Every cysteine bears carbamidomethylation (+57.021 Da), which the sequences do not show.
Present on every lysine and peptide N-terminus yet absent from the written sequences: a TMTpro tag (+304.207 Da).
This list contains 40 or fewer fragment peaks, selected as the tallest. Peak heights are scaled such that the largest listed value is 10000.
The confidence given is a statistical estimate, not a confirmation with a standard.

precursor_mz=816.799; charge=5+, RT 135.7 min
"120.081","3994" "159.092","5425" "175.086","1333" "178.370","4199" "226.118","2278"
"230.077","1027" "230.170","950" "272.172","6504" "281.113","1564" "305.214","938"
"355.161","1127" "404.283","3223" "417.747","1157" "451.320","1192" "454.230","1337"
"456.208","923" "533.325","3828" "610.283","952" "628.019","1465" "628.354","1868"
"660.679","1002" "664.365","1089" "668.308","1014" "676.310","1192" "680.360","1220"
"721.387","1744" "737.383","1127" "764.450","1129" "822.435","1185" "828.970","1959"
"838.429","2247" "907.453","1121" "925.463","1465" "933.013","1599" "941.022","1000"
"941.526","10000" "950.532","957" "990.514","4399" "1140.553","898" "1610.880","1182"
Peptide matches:
  VEM[+15.9949]GTSSQNDVDMSWIPQETLNQINKAS[+79.9663]PR, probability 85%
Chemical formula: C157[13C]14H278N43[15N]4O61PS2
Theoretical neutral mass: 4078.9626 Da
Bonds covered: 9 of 29
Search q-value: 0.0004
Taxon: Mus musculus
Precursor neutral mass: 4078.959 Da
Residues whose order the peaks leave open: S7-Q8, N9-I16, P17-S28, P29-R30
Peaks accounted for:
y14-H3PO4++	941.53
y2+	272.17
Imm-W	159.09
y14++	990.51
b2+	533.33
b1+	404.28
internal PQ	226.12
b5+	838.43
y12-H3PO4++	828.97
b6+	925.46
b3+	680.36
y11-H3PO4++	764.45
internal PQE	355.16
b4+	737.38
b6-H2O+	907.45
internal ND	230.08
y14+++	660.68
intact tag	305.21
internal PQET	456.21
b8+	1140.55

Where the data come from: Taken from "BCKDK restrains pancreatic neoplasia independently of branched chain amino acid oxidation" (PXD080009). Source species: Mus musculus. Conditions of this sample: material: pancreas tissue; extract: phosphopeptide enrichment (Fe-NTA). Enzyme: trypsin. Spectra were recorded on Orbitrap Fusion Lumos using HCD fragmentation.